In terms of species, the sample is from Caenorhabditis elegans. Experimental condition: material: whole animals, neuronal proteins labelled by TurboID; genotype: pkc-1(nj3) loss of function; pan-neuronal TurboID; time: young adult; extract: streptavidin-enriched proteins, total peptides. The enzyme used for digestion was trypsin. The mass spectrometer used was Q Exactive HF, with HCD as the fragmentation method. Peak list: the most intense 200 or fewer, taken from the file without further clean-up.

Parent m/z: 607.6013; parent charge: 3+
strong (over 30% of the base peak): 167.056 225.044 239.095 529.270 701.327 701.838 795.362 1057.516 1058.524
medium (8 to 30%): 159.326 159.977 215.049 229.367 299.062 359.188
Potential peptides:
1. AC(+57.02)GMATGDPQKDDEAVR (confidence 0.60)
Precursor neutral mass: 1819.782 Da
Explained peaks: 1057.516 is y9; 529.270 is y9++; 701.327 is y13++; 795.362 is y15++ +GM; 1058.524 is y9 M+1